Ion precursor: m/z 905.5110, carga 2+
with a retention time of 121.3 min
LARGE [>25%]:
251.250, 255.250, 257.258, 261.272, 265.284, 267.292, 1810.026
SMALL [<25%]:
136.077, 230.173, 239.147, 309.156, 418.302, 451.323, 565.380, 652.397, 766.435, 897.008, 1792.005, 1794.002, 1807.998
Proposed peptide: [+304.2071]-IFSNTESYLK[+304.2071], probable
Theoretical neutral mass: 1809.0169 Da
Precursor mass error: -5.2 ppm
Matched intensity: 34%
Bond coverage: 4 of 9
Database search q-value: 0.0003
Stretches of unproven order: F2-S3, T5-L9
Annotated peaks:
m/z 451.323: y1
m/z 418.302: b1
m/z 652.397: b3
m/z 766.435: b4
m/z 897.008: p-NH3²⁺
m/z 1810.026: p
m/z 136.077: Y immonium

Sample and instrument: The sample under study is from Cricetulus griseus. Conditions of this sample: run type: fraction series; strain: CHO-K1 GS; material: cells; extract: tryptic peptides, high pH reversed-phase fraction; fraction: fraction 4. The digest was prepared with trypsin. Note that the instrument was timsTOF Pro.